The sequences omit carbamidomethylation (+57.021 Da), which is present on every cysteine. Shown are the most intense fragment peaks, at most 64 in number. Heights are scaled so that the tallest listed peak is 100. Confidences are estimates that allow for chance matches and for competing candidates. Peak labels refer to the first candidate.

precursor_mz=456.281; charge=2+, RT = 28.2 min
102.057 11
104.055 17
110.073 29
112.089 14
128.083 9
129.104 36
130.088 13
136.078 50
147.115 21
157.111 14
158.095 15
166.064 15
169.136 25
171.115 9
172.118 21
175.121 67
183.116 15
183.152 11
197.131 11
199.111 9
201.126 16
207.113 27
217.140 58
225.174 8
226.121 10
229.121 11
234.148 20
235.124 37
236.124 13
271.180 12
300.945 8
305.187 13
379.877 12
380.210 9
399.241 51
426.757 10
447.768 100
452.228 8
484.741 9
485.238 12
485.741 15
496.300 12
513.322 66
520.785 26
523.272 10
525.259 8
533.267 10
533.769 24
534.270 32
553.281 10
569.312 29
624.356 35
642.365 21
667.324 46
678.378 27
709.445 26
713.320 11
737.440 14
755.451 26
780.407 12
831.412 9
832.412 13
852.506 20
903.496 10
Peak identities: 447.768 is parent-NH3++, 175.121 is y1, 513.322 is y4, 399.241 is b3, 624.356 is b5, 709.445 is a6, 755.451 is y6, 642.365 is y5, 158.095 is y1-NH3, 157.111 is y1-H2O, 737.440 is b6, 112.089 is Imm-R-NH3, 271.180 is y2-NH3, 496.300 is b4, 102.057 is Imm-E
Potential peptides:
#1 RIEPQIR	99%
PTMs: none
Elemental formula: C39H70N14O11
Monoisotopic mass: 910.5348 Da
Intensity explained: 35%
Bond coverage: 6 of 6
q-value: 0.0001
Order not shown by the fragments: none

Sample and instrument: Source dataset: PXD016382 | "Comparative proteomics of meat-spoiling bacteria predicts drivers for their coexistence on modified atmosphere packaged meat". Digestion of the proteins employed trypsin. Spectra from Q Exactive HF-X, fragmentation method HCD.